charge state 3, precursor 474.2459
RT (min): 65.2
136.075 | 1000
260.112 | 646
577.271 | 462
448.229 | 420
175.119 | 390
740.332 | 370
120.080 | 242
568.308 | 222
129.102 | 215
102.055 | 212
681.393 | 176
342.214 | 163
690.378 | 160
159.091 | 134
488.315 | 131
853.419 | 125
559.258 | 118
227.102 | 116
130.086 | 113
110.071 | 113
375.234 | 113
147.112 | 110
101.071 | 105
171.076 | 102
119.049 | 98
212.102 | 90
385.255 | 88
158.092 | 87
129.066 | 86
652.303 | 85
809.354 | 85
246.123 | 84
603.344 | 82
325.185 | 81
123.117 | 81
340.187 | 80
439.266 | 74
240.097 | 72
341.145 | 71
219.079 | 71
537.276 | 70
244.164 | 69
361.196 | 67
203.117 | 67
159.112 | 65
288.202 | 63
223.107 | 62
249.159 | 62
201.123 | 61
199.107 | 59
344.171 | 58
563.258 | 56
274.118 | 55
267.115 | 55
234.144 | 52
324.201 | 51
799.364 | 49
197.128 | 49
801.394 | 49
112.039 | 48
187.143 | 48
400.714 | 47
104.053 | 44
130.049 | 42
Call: KVNPELYESWR
Probability correct: 0.99
Modified residues: none
Monoisotopic mass: 1419.7147 Da
Intensity explained: 55%
Bonds covered: 8 of 10
Protein match: ABCC9 (MEDL_63828, A0A8S3VBW3)
Location: 909-919
Organism: Mytilus edulis
Matched peaks: 102.055 imm E | 136.075 imm Y | 158.092 y1-NH3 | 159.091 imm W | 175.119 y1 | 199.107 internal PE-CO | 212.102 internal NP | 227.102 internal PE | 246.123 internal SW-CO | 274.118 internal SW | 324.201 b3-H2O | 325.185 b3-NH3 | 340.187 internal PEL | 341.145 internal NPE | 342.214 b3 | 344.171 y2-NH3 | 361.196 y2 | 439.266 b4 | 448.229 y3 | 559.258 y4-H2O | 568.308 b5 | 577.271 y4 | 681.393 b6 | 740.332 y5 | 853.419 y6

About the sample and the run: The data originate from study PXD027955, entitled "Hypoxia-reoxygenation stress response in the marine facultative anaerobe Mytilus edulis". This sample is of Mytilus edulis origin. The enzyme used for digestion was trypsin. The instrument used was Q Exactive.